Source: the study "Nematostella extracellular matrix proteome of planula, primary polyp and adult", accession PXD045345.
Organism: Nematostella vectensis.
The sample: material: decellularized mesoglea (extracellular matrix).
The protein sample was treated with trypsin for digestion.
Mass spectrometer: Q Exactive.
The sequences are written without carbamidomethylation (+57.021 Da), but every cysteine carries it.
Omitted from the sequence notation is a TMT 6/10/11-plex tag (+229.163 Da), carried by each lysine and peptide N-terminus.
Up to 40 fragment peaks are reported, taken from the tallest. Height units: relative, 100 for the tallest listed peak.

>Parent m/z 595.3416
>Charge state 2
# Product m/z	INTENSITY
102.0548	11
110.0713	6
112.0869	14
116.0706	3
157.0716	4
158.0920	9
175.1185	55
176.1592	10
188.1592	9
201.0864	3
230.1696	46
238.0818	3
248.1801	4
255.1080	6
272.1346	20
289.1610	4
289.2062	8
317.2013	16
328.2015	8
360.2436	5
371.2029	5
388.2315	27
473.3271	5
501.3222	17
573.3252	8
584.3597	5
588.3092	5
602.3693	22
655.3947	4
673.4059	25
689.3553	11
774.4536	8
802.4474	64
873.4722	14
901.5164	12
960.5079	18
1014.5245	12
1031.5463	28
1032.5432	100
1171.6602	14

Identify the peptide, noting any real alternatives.
SALTAEVNR - 0.99

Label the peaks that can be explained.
{"b6": 802.4474, "y1": 175.1185, "intact tag": 230.1696, "y3": 388.2315, "b5": 673.4059, "b4": 602.3693, "y2-NH3": 272.1346, "b3": 501.3222, "b1": 317.2013, "y8": 873.4722, "immonium R-NH3": 112.0869, "b7": 901.5164, "y6": 689.3553, "immonium E": 102.0548, "y1-NH3": 158.0920, "a6": 774.4536, "a1": 289.2062, "y5": 588.3092, "y3-NH3": 371.2029, "b4-H2O": 584.3597, "a3": 473.3271, "a2": 360.2436, "y2": 289.1610, "b5-H2O": 655.3947, "int. AE": 201.0864}

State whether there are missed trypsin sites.
No site was missed.

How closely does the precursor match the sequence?
Against the calculated m/z of 595.3405, the error is +1.8 ppm.

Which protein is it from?
Uncharacterized protein (NEMVEDRAFT_v1g248025, A7SXZ3), residues 184 to 192.